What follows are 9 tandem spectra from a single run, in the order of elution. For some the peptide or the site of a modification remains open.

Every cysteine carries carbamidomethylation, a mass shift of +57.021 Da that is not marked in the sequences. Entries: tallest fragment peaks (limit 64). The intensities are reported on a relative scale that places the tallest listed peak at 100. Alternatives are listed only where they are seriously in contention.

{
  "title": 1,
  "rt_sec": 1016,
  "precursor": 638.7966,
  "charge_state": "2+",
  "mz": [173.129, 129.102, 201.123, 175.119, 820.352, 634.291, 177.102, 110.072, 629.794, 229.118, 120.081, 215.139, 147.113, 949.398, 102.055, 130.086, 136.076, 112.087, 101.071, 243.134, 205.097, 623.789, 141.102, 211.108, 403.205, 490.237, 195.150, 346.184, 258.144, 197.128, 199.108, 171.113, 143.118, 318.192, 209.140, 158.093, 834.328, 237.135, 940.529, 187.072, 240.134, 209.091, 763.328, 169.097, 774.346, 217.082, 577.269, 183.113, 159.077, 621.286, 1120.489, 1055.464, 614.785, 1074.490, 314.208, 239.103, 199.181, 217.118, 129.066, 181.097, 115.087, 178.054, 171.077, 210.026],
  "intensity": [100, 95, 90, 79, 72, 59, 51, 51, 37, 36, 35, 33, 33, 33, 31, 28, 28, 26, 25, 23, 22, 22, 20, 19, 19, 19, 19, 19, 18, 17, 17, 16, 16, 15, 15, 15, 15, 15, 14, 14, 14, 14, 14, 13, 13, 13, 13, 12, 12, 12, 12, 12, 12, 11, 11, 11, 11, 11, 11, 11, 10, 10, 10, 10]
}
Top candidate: EGGGKPNSSSNSR
Match probability: 55%
Peak labels: [(102.055, "a1"), (112.087, "imm(R-NH3)"), (158.093, "y1-NH3"), (159.077, "a2"), (175.119, "y1"), (187.072, "b2"), (629.794, "precursor-H2O++")]

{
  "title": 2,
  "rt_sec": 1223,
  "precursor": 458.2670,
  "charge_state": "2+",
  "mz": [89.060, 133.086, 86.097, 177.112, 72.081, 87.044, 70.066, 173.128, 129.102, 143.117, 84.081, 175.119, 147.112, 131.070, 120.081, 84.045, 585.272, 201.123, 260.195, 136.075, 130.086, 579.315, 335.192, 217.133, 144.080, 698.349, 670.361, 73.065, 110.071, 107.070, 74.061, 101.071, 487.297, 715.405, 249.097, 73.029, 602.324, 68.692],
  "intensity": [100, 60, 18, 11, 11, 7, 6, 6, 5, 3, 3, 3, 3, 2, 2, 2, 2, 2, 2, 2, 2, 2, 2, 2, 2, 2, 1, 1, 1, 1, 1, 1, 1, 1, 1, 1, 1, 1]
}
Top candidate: TVLDQALR
Match probability: 45%
Also possible: KNVDQAIK - 15%
The fragments do not clearly separate these candidates.
Peak labels for the first candidate: [(72.081, "imm(V)"), (74.061, "a1"), (84.045, "imm(Q-NH3)"), (86.097, "imm(L/I)"), (101.071, "imm(Q)"), (173.128, "a2"), (175.119, "y1"), (201.123, "b2"), (487.297, "y4"), (602.324, "y5"), (715.405, "y6")]

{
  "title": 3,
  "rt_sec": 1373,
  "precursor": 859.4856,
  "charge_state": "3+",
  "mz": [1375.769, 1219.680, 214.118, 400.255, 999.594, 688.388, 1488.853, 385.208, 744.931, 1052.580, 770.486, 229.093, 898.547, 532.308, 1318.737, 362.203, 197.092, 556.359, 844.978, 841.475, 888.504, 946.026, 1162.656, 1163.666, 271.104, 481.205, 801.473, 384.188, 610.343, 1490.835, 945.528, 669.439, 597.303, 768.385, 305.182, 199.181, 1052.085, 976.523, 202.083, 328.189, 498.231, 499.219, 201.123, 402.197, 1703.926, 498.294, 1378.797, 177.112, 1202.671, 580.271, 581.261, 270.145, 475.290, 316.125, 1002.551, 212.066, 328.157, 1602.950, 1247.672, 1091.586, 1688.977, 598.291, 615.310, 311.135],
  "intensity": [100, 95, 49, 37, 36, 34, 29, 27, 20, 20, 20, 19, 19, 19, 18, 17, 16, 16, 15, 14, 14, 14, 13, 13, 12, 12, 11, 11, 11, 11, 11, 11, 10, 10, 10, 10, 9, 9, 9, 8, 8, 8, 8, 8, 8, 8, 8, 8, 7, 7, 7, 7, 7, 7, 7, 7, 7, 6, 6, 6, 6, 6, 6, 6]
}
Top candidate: no peptide assigned

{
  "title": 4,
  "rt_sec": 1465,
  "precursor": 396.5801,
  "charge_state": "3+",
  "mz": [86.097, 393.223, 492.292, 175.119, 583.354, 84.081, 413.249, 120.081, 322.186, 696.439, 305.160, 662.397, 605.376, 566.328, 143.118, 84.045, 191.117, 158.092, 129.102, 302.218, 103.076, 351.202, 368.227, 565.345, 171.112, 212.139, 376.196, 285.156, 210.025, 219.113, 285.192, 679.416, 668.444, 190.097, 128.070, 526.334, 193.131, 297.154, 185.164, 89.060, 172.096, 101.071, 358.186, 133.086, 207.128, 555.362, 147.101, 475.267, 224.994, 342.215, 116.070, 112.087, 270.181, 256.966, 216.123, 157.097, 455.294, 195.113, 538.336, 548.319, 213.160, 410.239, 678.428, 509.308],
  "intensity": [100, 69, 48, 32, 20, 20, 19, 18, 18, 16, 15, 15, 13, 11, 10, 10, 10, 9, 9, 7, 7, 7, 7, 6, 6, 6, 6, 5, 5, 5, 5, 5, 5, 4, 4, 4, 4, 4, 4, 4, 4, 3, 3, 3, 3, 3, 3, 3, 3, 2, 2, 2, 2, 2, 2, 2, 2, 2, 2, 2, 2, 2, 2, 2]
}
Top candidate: KGVQLGLVAFR
Match probability: 99%
Theoretical neutral mass: 1186.7186 Da; Precursor error: -0.1 ppm; Protein's organism: Homo sapiens
Peak labels: [(84.045, "imm(Q-NH3)"), (84.081, "imm(K-NH3)"), (86.097, "imm(L/I)"), (101.071, "imm(Q)"), (112.087, "imm(R-NH3)"), (120.081, "imm(F)"), (129.102, "int GV-CO"), (143.118, "int LG-CO"), (157.097, "int GV"), (158.092, "y1-NH3"), (171.112, "int LG"), (175.119, "y1"), (185.164, "int LV-CO"), (191.117, "int AF-CO"), (207.128, "b4++"), (213.160, "int LV"), (219.113, "int AF"), (270.181, "int GLV"), (285.156, "int GVQ"), (285.192, "b3"), (305.160, "y2-NH3"), (322.186, "y2"), (376.196, "y3-NH3"), (393.223, "y3"), (413.249, "b4"), (475.267, "y4-NH3"), (492.292, "y4"), (509.308, "b5-NH3"), (526.334, "b5"), (555.362, "a6"), (565.345, "b6-H2O"), (566.328, "b6-NH3"), (583.354, "b6"), (605.376, "y5"), (662.397, "y6"), (668.444, "a7"), (678.428, "b7-H2O"), (679.416, "b7-NH3"), (696.439, "b7")]

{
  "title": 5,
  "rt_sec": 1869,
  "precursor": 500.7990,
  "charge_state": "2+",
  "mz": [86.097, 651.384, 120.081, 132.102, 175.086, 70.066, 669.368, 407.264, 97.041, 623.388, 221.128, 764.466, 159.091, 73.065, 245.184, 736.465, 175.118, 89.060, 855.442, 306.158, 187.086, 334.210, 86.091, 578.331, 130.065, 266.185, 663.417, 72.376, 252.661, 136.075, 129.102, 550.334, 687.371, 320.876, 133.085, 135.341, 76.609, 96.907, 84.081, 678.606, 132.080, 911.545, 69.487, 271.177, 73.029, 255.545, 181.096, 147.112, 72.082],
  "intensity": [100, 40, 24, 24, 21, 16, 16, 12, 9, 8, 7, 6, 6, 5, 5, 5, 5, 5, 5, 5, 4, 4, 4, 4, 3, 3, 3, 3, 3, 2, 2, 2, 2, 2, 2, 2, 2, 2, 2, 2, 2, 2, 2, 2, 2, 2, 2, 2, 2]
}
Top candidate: not identified

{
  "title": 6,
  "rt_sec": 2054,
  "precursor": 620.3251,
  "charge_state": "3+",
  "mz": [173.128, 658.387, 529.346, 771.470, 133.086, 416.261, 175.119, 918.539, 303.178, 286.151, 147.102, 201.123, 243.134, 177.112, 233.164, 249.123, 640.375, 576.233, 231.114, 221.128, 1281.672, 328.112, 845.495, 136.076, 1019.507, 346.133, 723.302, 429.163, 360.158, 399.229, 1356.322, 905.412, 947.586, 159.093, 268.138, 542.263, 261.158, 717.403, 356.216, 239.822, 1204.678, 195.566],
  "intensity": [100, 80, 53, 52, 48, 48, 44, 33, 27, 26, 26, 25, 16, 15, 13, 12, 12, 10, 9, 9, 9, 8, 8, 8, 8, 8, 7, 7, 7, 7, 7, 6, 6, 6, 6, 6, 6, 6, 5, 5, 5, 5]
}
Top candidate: SLFTEDTFFLELIQR
Match probability: 99%
Theoretical neutral mass: 1857.9513 Da; Precursor error: +1.2 ppm; Protein's organism: Homo sapiens
Peak labels: [(173.128, "a2"), (175.119, "y1"), (201.123, "b2"), (221.128, "int FT-CO"), (231.114, "int FT-H2O"), (233.164, "int LF-CO"), (243.134, "int LE"), (249.123, "int FT"), (261.158, "int LF"), (286.151, "y2-NH3"), (303.178, "y2"), (356.216, "int LEL"), (416.261, "y3"), (529.346, "y4"), (640.375, "y5-H2O"), (658.387, "y5"), (771.470, "y6"), (918.539, "y7"), (1281.672, "y10")]

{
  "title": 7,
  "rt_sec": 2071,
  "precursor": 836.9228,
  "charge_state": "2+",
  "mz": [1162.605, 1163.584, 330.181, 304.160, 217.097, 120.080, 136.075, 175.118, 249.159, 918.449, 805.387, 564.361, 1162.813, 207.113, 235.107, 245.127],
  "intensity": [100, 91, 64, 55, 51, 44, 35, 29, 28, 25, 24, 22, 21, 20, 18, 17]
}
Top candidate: FSLYPFLCLLDER
Match probability: 90%
Theoretical neutral mass: 1671.8331 Da; Precursor error: -1.2 ppm; Protein's organism: Homo sapiens
Peak labels: [(120.080, "imm(F)"), (136.075, "imm(Y)"), (175.118, "y1"), (207.113, "a2"), (217.097, "b2-H2O"), (235.107, "b2"), (245.127, "int PF"), (304.160, "y2"), (330.181, "b3-H2O"), (805.387, "y6"), (1162.605, "y9")]

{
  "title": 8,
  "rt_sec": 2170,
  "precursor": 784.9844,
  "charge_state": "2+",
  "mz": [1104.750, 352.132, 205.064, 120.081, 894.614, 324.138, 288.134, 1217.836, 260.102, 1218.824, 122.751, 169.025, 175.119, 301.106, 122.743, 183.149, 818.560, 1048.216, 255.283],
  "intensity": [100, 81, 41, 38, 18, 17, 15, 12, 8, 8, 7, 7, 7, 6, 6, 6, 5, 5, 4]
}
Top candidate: M[Oxidation]GFIPLPLAVLLIR
Match probability: 90%
Theoretical neutral mass: 1567.9524 Da; Precursor error: +1.2 ppm; Protein's organism: Homo sapiens
Peak labels: [(120.081, "imm(F)"), (175.119, "y1"), (205.064, "b2"), (288.134, "b3-CH4SO"), (324.138, "a3"), (352.132, "b3"), (894.614, "y8"), (1104.750, "y10"), (1217.836, "y11")]

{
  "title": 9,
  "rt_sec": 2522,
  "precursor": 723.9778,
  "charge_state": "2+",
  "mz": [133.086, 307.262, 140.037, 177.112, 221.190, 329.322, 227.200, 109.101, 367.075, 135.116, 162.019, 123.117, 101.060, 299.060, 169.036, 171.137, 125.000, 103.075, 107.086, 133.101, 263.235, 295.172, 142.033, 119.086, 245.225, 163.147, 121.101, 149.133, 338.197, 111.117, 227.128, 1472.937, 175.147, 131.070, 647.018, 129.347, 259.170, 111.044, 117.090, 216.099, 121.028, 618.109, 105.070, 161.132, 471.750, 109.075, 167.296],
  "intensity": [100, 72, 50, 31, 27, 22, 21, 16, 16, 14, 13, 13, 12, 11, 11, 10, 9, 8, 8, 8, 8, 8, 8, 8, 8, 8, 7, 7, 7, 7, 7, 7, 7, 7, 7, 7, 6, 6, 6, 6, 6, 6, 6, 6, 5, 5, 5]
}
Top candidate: no peptide assigned

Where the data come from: Organism: Homo sapiens. Complexome profiling asks how mitochondrial respiratory chain complexes and supercomplexes depend on each other structurally. Conditions of this sample: run type: fraction series; strain: 143B osteosarcoma-derived cybrid; genotype: lacking mitochondrial MT-CO1 (Cox1); extract: blue-native gel slice, in-gel tryptic digest; fraction: 32. Proteolysis was carried out with trypsin. MS/MS on Q Exactive, fragmentation by HCD.